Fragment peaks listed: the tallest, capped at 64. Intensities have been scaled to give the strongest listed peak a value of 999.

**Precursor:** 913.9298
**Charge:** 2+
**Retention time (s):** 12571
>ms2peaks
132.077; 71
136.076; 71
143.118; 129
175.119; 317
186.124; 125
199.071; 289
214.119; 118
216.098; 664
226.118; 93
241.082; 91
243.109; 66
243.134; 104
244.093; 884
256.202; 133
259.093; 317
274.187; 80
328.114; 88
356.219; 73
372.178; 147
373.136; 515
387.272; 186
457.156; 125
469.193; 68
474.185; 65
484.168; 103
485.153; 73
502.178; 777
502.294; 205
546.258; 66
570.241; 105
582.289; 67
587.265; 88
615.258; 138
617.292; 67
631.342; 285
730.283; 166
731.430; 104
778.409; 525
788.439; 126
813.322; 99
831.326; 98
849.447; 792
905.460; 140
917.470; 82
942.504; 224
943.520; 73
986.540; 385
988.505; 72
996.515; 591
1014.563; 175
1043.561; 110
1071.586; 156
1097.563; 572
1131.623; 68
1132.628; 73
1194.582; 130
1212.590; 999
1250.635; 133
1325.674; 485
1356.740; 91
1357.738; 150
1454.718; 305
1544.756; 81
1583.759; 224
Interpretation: (cam)-GEEELDTFAFEDLVR
Confidence: moderate
Precursor neutral mass: 1825.845 Da
What each peak is: {"175.119": "y(1)", "216.098": "a(2)", "241.082": "int. EE-H2O", "243.134": "int. EL", "244.093": "b(2)", "259.093": "int. EE", "274.187": "y(2)", "372.178": "int. EEL", "373.136": "b(3)", "387.272": "y(3)", "474.185": "a(4)", "484.168": "b(4)-H2O", "502.178": "b(4)", "502.294": "y(4)", "587.265": "a(5)", "615.258": "b(5)", "631.342": "y(5)", "730.283": "b(6)", "778.409": "y(6)", "813.322": "b(7)-H2O", "849.447": "y(7)", "996.515": "y(8)", "1097.563": "y(9)", "1194.582": "y(10)-H2O", "1212.590": "y(10)", "1325.674": "y(11)", "1454.718": "y(12)", "1583.759": "y(13)"}

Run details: Digestion was done with trypsin. Note that the data were acquired on Q Exactive with HCD fragmentation.